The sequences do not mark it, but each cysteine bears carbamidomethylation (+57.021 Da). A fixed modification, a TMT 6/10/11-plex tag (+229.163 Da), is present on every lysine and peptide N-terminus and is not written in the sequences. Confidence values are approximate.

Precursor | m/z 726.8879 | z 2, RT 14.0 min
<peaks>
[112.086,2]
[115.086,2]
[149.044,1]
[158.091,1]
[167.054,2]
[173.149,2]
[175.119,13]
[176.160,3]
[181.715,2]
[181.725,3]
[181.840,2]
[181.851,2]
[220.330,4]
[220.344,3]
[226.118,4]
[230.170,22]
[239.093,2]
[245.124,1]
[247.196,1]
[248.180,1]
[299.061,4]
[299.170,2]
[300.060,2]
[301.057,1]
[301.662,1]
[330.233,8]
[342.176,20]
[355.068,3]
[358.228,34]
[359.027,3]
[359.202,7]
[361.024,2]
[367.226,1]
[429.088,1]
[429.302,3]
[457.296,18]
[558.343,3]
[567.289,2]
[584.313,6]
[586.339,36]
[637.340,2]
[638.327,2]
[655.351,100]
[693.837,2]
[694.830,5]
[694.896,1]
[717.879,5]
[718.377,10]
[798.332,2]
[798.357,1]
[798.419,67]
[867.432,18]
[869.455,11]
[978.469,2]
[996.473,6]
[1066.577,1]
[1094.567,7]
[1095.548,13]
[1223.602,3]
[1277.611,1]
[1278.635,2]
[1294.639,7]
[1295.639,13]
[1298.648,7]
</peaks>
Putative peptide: QVEPDAPQPSR 0.99
Theoretical neutral mass: 1451.7571 Da; Precursor error: +2.8 ppm; Matched intensity: 82%; Precursor neutral mass: 1451.761 Da; Order not shown by the fragments: P4-D5, P7-Q8, P9-S10
Marked peaks:
<peaks>
[112.086,2] "imm(R-NH3)"
[115.086,2] "?"
[149.044,1] "?"
[158.091,1] "y1-NH3"
[167.054,2] "?"
[173.149,2] "?"
[175.119,13] "y1"
[176.160,3] "?"
[181.715,2] "?"
[181.725,3] "?"
[181.840,2] "?"
[181.851,2] "?"
[220.330,4] "?"
[220.344,3] "?"
[226.118,4] "int(PQ)"
[230.170,22] "whole tag"
[239.093,2] "?"
[245.124,1] "y2-NH3"
[247.196,1] "?"
[248.180,1] "?"
[299.061,4] "?"
[299.170,2] "?"
[300.060,2] "?"
[301.057,1] "?"
[301.662,1] "?"
[330.233,8] "a1"
[342.176,20] "y3-NH3"
[355.068,3] "?"
[358.228,34] "b1"
[359.027,3] "?"
[359.202,7] "y3"
[361.024,2] "?"
[367.226,1] "?"
[429.088,1] "?"
[429.302,3] "a2"
[457.296,18] "b2"
[558.343,3] "a3"
[567.289,2] "y5-NH3"
[584.313,6] "y5"
[586.339,36] "b3"
[637.340,2] "y6-H2O"
[638.327,2] "y6-NH3"
[655.351,100] "y6"
[693.837,2] "?"
[694.830,5] "?"
[694.896,1] "?"
[717.879,5] "prec-H2O(2+)"
[718.377,10] "prec-NH3(2+)"
[798.332,2] "?"
[798.357,1] "?"
[798.419,67] "b5"
[867.432,18] "y8"
[869.455,11] "b6"
[978.469,2] "y9-H2O"
[996.473,6] "y9"
[1066.577,1] "a8"
[1094.567,7] "b8"
[1095.548,13] "y10"
[1223.602,3] "?"
[1277.611,1] "?"
[1278.635,2] "?"
[1294.639,7] "?"
[1295.639,13] "?"
[1298.648,7] "?"
</peaks>

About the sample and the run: The sample was prepared from Oceanidesulfovibrio marinus. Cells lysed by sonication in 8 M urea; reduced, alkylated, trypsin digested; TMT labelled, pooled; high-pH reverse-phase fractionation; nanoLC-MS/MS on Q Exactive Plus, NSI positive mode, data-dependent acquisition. Sample conditions: run type: fraction series; strain: CS1; material: cells. Enzymatic digestion was performed using trypsin. Which instrument and fragmentation? Q Exactive Plus and HCD.